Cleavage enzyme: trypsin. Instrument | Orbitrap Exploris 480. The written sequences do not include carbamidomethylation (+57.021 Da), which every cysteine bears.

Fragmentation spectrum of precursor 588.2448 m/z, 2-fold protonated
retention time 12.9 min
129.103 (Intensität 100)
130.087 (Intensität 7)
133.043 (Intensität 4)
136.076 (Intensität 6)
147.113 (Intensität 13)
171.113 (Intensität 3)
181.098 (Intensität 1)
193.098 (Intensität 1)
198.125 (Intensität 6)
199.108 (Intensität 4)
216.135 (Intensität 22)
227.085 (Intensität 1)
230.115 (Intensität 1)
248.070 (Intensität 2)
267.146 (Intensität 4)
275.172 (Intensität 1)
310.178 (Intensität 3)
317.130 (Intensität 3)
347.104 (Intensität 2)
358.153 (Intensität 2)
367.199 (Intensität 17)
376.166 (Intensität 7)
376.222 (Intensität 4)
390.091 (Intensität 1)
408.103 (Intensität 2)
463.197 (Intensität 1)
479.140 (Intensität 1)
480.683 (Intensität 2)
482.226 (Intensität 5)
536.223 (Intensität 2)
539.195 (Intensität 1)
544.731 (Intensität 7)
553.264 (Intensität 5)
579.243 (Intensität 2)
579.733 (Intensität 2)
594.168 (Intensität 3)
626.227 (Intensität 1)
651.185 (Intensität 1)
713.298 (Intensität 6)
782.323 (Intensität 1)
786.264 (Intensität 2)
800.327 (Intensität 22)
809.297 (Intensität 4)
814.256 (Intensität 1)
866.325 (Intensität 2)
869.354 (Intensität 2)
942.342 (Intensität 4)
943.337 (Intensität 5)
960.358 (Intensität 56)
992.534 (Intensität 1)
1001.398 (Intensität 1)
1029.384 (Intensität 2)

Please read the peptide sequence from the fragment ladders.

Charge 2+ and m/z 588.2448 put the neutral mass of the precursor at 1174.475 Da.

y ions, from the C-terminus, starting at water plus a proton (19.018):
y1 147.113: +128.095 = K
y2 310.178: +163.065 = Y
y3 367.199: +57.021 = G
y4 482.226: +115.027 = D
y5 553.264: +71.038 = A
y6 713.298: +160.034 = C(+57.02)
y7 800.327: +87.029 = S
y8 960.358: +160.031 = C(+57.02)
Last y -> MH+ (whole peptide): 215.12 = a gap that could be K + S

b ladder, read from the N-terminal end, beginning with a proton (1.007):
b2 216.135: +215.128 = a gap that could be K + S
b3 376.166: +160.031 = C(+57.02)
b4 463.197: +87.031 = S
b? 809.297: +346.100 = a gap that could be C(+57.02) + W
b? 1029.384: +220.087 = a gap that could be G + Y
Remaining mass between the last b ion and MH+ - H2O: 128.09 = K

So far the sequence reads [215.128]CSCADGYK, with masses in place of the unread parts.

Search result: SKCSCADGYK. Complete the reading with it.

SK weighs 215.127, for the gap of 215.128.
Peptide mass: 1174.475 Da (calculated).

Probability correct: 0.99
What each peak is: y1-H2O at 129.103, y1-NH3 at 130.087, C(cam) immonium at 133.043, Y immonium at 136.076, y1 at 147.113, b2-H2O at 198.125, b2-NH3 at 199.108, b2 at 216.135, CS internal at 248.070, y2 at 310.178, CAD internal at 347.104, b3-H2O at 358.153, y3 at 367.199, b3 at 376.166, CSC-H2O internal at 390.091, CSC internal at 408.103, b4 at 463.197, CSCA internal at 479.140, y8++ at 480.683, y4 at 482.226, y9-NH3++ at 536.223, y9++ at 544.731, y5 at 553.264, parent-H2O++ at 579.243, parent-NH3++ at 579.733, y6 at 713.298, y7-H2O at 782.323, y7 at 800.327, b7 at 809.297, y8-H2O at 942.342, y8-NH3 at 943.337, y8 at 960.358, b9 at 1029.384